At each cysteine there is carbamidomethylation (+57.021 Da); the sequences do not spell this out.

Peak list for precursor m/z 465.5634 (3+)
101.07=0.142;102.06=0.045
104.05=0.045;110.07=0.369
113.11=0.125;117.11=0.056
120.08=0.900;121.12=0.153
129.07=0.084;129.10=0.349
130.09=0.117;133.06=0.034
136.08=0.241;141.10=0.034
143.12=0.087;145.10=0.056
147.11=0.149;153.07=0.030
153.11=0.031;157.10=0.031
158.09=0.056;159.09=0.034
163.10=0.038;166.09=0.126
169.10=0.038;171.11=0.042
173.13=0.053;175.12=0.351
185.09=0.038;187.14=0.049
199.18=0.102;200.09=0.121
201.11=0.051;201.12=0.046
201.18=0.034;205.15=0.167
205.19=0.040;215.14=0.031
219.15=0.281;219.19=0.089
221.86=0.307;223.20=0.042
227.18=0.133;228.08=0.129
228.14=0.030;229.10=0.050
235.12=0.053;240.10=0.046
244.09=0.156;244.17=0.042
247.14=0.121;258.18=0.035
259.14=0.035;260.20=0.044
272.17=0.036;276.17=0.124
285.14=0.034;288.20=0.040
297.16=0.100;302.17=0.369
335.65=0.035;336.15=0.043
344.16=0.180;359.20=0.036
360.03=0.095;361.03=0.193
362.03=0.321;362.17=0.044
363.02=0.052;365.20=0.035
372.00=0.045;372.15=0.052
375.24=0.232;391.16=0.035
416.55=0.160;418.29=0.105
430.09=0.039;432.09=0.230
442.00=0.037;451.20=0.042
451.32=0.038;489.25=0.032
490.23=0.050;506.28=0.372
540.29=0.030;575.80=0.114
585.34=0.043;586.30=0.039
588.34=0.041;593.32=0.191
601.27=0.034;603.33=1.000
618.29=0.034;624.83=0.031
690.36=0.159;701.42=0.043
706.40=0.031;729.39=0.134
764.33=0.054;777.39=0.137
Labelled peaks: 175.12 [y1 +R], 276.17 [y2 +T], 375.24 [y3 +V], 506.28 [y4 +M], 603.33 [y5 +P], 302.17 [y5++], 690.36 [y6 +S], 777.39 [y7 +S], 247.14 [b2 +VF], 362.17 [b3 +D], 490.23 [b4 +Q], 618.29 [b5 +Q], 158.09 [y1-NH3], 259.14 [y2-NH3], 489.25 [y4-NH3], 586.30 [y5-NH3], 344.16 [b3-H2O], 601.27 [b5-NH3], 219.15 [a2], 157.10 [internal SP-CO], 173.13 [internal VT-CO], 185.09 [internal SP], 201.11 [internal PM-CO], 201.12 [internal VT], 229.10 [internal PM], 244.09 [internal DQ], 372.15 [internal DQQ], 391.16 [internal FDQ], 101.07 [Q immonium], 104.05 [M immonium], 120.08 [F immonium]
Possible identities:
1) VFDQQSSPMVTR: 99%
Modifications: none | Mass error: +1.7 ppm | From protein: Phosphatidylinositol 3,4,5-trisphosphate 5-phosphatase 2 (INPPL1, O15357) | Species: Homo sapiens | Precursor neutral mass: 1393.668 Da | Order taken from the database: V1-F2

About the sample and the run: Source species: Homo sapiens. Conditions of this sample: material: kidney tissue; method: LC-MS/MS, Q Exactive HF. Protein digestion was performed with trypsin. Precursor fragmentation: HCD.